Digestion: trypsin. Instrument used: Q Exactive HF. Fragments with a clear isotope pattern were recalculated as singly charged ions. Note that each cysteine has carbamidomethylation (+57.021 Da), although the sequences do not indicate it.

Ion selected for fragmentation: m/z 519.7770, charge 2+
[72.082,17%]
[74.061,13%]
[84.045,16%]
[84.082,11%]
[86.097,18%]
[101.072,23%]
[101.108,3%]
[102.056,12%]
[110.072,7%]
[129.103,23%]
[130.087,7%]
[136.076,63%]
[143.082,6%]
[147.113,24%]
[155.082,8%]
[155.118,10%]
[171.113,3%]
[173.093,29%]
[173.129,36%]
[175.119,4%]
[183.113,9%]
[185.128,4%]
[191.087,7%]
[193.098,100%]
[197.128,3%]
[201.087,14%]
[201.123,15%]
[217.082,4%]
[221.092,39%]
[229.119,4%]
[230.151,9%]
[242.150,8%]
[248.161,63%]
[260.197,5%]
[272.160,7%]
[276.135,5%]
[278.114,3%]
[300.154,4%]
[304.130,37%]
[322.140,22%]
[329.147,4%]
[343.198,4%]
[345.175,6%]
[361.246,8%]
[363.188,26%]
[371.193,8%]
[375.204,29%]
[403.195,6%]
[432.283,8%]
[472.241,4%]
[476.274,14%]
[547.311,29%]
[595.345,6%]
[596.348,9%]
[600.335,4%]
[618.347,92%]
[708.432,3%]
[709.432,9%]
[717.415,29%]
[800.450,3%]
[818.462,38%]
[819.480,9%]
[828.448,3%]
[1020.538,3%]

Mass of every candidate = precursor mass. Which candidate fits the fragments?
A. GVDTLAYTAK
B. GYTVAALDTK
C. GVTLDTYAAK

GYTVAALDTK, candidate B. b and y ions that find a matching peak: 1 for A, 10 for B and 1 for C.

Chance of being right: 0.99
Assignments:
immonium V 72.082
immonium T 74.061
immonium K-NH3 84.082
immonium L/I 86.097
immonium K 101.108
y1-H2O 129.103
y1-NH3 130.087
immonium Y 136.076
internal AA 143.082
y1 147.113
internal VA 171.113
internal TV-CO 173.129
internal TV-H2O 183.113
internal AL 185.128
a2 193.098
internal TV 201.123
internal DT 217.082
b2 221.092
internal LD 229.119
y2-H2O 230.151
internal VAA 242.150
y2 248.161
internal TVA 272.160
internal ALD 300.154
b3-H2O 304.130
b3 322.140
internal TVAA 343.198
y3-H2O 345.175
y3 363.188
internal AALD 371.193
b4-H2O 403.195
y4 476.274
y5 547.311
y6-H2O 600.335
y6 618.347
y7 717.415
y8-H2O 800.450
y8 818.462